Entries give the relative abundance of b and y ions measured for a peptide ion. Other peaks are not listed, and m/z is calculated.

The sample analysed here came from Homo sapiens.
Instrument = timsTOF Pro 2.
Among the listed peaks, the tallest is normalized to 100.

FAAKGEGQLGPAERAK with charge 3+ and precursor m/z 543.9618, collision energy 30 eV
219.11 (rel. 26) b2
290.15 (rel. 16) b3
336.20 (rel. 30) y6(2+)
364.71 (rel. 24) y7(2+)
374.25 (rel. 18) y3
395.20 (rel. 2) b8(2+)
418.24 (rel. 17) b4
421.25 (rel. 15) y8(2+)
451.74 (rel. 39) b9(2+)
480.25 (rel. 23) b10(2+)
503.29 (rel. 20) y4
574.33 (rel. 23) y5
604.31 (rel. 19) b6
606.82 (rel. 27) y12(2+)
628.82 (rel. 10) b13(2+)
661.33 (rel. 14) b7
670.87 (rel. 46) y13(2+)
671.38 (rel. 100) y6
706.39 (rel. 26) y14(2+)
728.40 (rel. 50) y7
741.90 (rel. 19) y15(2+)
789.39 (rel. 67) b8
841.49 (rel. 16) y8
902.47 (rel. 30) b9
959.49 (rel. 2) b10
969.55 (rel. 12) y9
1026.57 (rel. 15) y10
1212.63 (rel. 4) y12

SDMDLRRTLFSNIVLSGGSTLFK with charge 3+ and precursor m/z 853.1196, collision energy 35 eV
294.18 (rel. 82) y2
618.31 (rel. 42) b10(2+)
709.39 (rel. 49) y7
718.32 (rel. 79) b6
775.39 (rel. 43) b13(2+)
824.93 (rel. 67) b14(2+)
874.42 (rel. 100) b7
924.99 (rel. 57) b16(2+)
1008.57 (rel. 38) y10
1025.52 (rel. 73) b19(2+)
1076.05 (rel. 59) b20(2+)
1088.55 (rel. 78) b9
1132.59 (rel. 52) b21(2+)
1206.12 (rel. 62) b22(2+)
1549.78 (rel. 51) b13

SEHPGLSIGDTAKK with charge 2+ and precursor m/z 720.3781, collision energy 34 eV
275.21 (rel. 25) y2
354.14 (rel. 100) b3
447.29 (rel. 30) y4
451.19 (rel. 12) b4
508.22 (rel. 19) b5
619.34 (rel. 22) y6
621.30 (rel. 17) b6
708.33 (rel. 4) b7
732.43 (rel. 11) y7
819.46 (rel. 31) y8
821.42 (rel. 13) b8
878.44 (rel. 26) b9
932.54 (rel. 31) y9
989.56 (rel. 22) y10
993.46 (rel. 35) b10
1086.62 (rel. 53) y11
1094.51 (rel. 9) b11
1165.55 (rel. 17) b12
1293.64 (rel. 15) b13

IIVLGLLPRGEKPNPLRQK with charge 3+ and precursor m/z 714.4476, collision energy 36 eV
227.18 (rel. 14) b2
326.24 (rel. 39) b3
426.76 (rel. 31) y7(2+)
439.33 (rel. 27) b4
496.35 (rel. 19) b5
555.32 (rel. 19) y9(2+)
609.43 (rel. 15) b6
641.41 (rel. 16) y5
661.89 (rel. 18) y11(2+)
710.41 (rel. 44) y12(2+)
722.52 (rel. 16) b7
750.97 (rel. 26) b14(2+)
755.45 (rel. 17) y6
766.95 (rel. 26) y13(2+)
799.49 (rel. 32) b15(2+)
823.50 (rel. 35) y14(2+)
852.01 (rel. 100) y15(2+)
852.51 (rel. 20) y7
856.04 (rel. 24) b16(2+)
908.55 (rel. 55) y16(2+)
958.08 (rel. 71) y17(2+)
1014.63 (rel. 29) y18(2+)
1289.83 (rel. 26) b12

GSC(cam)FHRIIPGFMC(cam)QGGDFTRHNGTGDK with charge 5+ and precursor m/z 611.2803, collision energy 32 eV
305.09 (rel. 13) b3
373.16 (rel. 18) b6(2+)
429.71 (rel. 10) b7(2+)
486.25 (rel. 15) b8(2+)
563.28 (rel. 18) b10(2+)
589.22 (rel. 1) b5
591.27 (rel. 23) y6
624.29 (rel. 20) y11(2+)
652.80 (rel. 100) y12(2+)
681.31 (rel. 20) y13(2+)
702.34 (rel. 10) b12(2+)
728.33 (rel. 7) y7
745.32 (rel. 5) b6
745.34 (rel. 15) y14(2+)
782.35 (rel. 15) b13(2+)
858.40 (rel. 8) b7
971.49 (rel. 10) b8
1068.54 (rel. 10) b9
1125.56 (rel. 7) b10

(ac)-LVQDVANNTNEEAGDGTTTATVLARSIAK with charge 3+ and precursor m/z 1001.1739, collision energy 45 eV
515.32 (rel. 26) y10(2+)
645.40 (rel. 14) y6
758.49 (rel. 75) y7
781.43 (rel. 100) y16(2+)
816.95 (rel. 71) y17(2+)
857.56 (rel. 66) y8
881.47 (rel. 77) y18(2+)
945.99 (rel. 78) y19(2+)
1003.01 (rel. 38) y20(2+)
1029.64 (rel. 21) y10
1053.54 (rel. 74) y21(2+)
1110.56 (rel. 72) y22(2+)
1130.69 (rel. 9) y11
1167.58 (rel. 88) y23(2+)
1203.10 (rel. 44) y24(2+)
1231.74 (rel. 34) y12
1252.63 (rel. 47) y25(2+)
1292.63 (rel. 59) b25(2+)
1310.15 (rel. 41) y26(2+)
1374.18 (rel. 47) y27(2+)

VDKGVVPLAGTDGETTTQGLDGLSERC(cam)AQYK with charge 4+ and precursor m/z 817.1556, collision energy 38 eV
310.18 (rel. 45) y2
400.22 (rel. 45) b4
404.75 (rel. 45) b8(2+)
440.27 (rel. 67) b9(2+)
499.29 (rel. 60) b5
519.30 (rel. 40) b11(2+)
576.82 (rel. 62) b12(2+)
598.36 (rel. 100) b6
606.30 (rel. 47) y10(2+)
663.81 (rel. 55) y11(2+)
669.30 (rel. 40) y5
720.35 (rel. 69) y12(2+)
748.86 (rel. 54) y13(2+)
770.90 (rel. 51) b16(2+)
808.49 (rel. 51) b8
812.89 (rel. 66) y14(2+)
825.40 (rel. 51) y6
863.41 (rel. 61) y15(2+)
879.53 (rel. 35) b9
913.94 (rel. 40) y16(2+)
913.96 (rel. 66) b19(2+)
936.55 (rel. 50) b10
964.46 (rel. 11) y17(2+)
1028.98 (rel. 32) y18(2+)
1037.60 (rel. 27) b11
1057.49 (rel. 40) y19(2+)
1115.01 (rel. 60) y20(2+)
1194.04 (rel. 49) y22(2+)
1211.58 (rel. 11) y10
1229.56 (rel. 41) y23(2+)
1326.61 (rel. 39) y11
1338.69 (rel. 11) b14